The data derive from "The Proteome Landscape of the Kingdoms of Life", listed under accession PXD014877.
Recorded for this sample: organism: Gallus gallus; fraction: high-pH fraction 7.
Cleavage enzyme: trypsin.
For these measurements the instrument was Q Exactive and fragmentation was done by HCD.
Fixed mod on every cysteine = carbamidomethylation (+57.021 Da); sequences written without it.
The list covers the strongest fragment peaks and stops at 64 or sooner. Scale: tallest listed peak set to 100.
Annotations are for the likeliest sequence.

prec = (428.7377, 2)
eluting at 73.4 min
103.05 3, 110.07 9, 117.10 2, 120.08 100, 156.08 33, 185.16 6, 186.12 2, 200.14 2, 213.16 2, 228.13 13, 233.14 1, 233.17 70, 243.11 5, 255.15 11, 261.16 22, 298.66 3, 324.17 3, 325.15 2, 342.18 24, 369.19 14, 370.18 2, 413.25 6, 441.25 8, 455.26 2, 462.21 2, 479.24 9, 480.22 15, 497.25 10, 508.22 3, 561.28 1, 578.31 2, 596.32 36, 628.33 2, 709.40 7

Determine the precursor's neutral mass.
855.461 Da = 2 × (m/z − 1.00728).

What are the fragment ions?
156.08 → y1 +H
255.15 → y2 +V
369.19 → y3 +N
497.25 → y4 +Q
596.32 → y5 +V
298.66 → y5 2+
709.40 → y6 +L
261.16 → b2 +FL
479.24 → y4-H2O
480.22 → y4-NH3
233.17 → a2
185.16 → LV-CO internal
200.14 → VQ-CO internal
213.16 → LV internal
228.13 → VQ internal
243.11 → QN internal
342.18 → VQN internal
441.25 → VQNV internal
455.26 → LVQN internal
110.07 → imm(H)
120.08 → imm(F)

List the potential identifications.
1) FLVQNVH | very strong, 99%